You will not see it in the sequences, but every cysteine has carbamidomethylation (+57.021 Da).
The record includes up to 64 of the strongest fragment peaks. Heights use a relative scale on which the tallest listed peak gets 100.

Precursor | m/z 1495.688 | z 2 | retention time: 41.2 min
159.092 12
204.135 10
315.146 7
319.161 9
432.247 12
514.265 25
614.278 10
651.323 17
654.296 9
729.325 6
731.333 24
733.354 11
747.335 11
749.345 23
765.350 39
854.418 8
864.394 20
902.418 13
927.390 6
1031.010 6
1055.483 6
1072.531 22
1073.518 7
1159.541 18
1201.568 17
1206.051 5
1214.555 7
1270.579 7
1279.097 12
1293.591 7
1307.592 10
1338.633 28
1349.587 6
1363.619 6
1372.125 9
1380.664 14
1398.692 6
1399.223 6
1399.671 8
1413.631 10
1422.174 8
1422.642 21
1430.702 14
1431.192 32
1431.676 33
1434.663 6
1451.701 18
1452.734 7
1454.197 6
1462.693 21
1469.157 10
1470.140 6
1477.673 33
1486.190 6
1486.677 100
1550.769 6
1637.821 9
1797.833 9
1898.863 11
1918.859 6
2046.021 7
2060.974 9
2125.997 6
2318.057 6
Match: ETWQQGNTFTCSVLHEGLHNHHTEK
Assignment confidence: 99%
Competing matches: none
Modifications: only the fixed ones | Formula: C128H188N40O42S | Explained intensity: 54% | Bonds covered: 16 of 24 | Neutral mass: 2989.361 Da | Residues the ladder does not order: E1-T2, W3-Q5, G6-F9, G17-L18, T23-E24
Interpreted peaks:
| m/z | ion |
|---|---|
| 514.265 | y4 |
| 651.323 | y5 |
| 765.350 | y6 |
| 902.418 | y7 |
| 1072.531 | y9 |
| 1201.568 | y10 |
| 1338.633 | y11 |
| 1451.701 | y12 |
| 1550.769 | y13 |
| 1637.821 | y14 |
| 1797.833 | y15 |
| 1898.863 | y16 |
| 2318.057 | y20 |
| 1159.541 | y20++ |
| 1380.664 | y23++ |
| 1918.859 | b16 |
| 1307.592 | b22++ |
| 1422.642 | b24++ |
| 1055.483 | y9-NH3 |
| 1434.663 | y12-NH3 |
| 1214.555 | y21-H2O++ |
| 1279.097 | y22-NH3++ |
| 1372.125 | y23-NH3++ |
| 1422.174 | y24-H2O++ |
| 927.390 | b8-H2O |
| 1349.587 | b23-NH3++ |
| 1413.631 | b24-H2O++ |
| 1486.677 | p-H2O++ |
| 315.146 | internal WQ |
| 159.092 | W immonium |

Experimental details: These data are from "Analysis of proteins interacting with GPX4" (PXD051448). Sample origin: Homo sapiens. The sample: strain: A375; material: cell lysate; genotype: empty vector; extract: anti-Flag immunoprecipitation. Peptides were produced with trypsin as the protease. Instrument = LTQ Orbitrap; fragmentation = HCD.